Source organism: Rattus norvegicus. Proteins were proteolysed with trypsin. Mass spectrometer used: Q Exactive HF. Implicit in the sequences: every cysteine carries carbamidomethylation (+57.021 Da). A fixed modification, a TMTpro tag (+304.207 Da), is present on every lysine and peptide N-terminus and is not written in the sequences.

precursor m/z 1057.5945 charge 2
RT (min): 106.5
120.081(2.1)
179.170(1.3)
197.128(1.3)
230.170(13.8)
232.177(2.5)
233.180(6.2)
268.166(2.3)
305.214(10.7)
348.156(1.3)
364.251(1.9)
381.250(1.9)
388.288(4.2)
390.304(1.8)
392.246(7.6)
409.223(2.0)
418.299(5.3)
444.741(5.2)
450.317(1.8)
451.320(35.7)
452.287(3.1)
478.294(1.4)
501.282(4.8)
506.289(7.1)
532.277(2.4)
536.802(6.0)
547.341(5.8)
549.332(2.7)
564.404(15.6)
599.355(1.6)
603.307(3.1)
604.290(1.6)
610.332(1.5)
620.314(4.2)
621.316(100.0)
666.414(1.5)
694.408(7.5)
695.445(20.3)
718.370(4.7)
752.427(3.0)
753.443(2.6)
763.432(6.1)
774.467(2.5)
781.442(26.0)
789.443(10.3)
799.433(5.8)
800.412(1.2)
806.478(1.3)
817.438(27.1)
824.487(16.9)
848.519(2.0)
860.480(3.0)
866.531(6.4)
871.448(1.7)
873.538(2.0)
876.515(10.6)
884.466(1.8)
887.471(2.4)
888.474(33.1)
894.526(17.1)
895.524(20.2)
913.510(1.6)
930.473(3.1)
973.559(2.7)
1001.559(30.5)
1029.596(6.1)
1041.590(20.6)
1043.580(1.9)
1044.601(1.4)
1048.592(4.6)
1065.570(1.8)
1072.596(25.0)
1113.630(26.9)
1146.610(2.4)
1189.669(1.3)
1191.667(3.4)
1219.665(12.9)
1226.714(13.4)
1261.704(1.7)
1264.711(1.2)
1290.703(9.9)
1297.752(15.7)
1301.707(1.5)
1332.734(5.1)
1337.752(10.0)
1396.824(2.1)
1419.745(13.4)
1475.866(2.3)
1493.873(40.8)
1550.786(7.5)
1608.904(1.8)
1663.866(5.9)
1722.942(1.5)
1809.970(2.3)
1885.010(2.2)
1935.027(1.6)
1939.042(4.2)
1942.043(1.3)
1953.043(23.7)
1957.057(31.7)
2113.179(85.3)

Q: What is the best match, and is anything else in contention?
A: SNDPVALAFAEMLK (0.99)

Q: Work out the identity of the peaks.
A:
120.081,immonium F
197.128,internal PV
268.166,internal PVA
305.214,whole tag
348.156,internal FAE
364.251,a1
381.250,internal PVAL
392.246,b1
451.320,y1
452.287,internal PVALA
478.294,a2
506.289,b2
564.404,y2
599.355,internal PVALAF
603.307,b3-H2O
604.290,b3-NH3
621.316,b3
695.445,y3
718.370,b4
789.443,a5
799.433,b5-H2O
800.412,b5-NH3
806.478,y4-H2O
817.438,b5
824.487,y4
860.480,a6
871.448,b6-NH3
888.474,b6
895.524,y5
973.559,a7
1001.559,b7
1044.601,a8
1048.592,p-H2O^2
1072.596,b8
1113.630,y7
1191.667,a9
1219.665,b9
1226.714,y8
1290.703,b10
1297.752,y9
1396.824,y10
1419.745,b11
1475.866,y11-H2O
1493.873,y11
1550.786,b12
1608.904,y12
1663.866,b13
1722.942,y13

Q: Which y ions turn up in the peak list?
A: y1, y2, y3, y4, y5, y7, y8, y9, y10, y11, y12 and y13.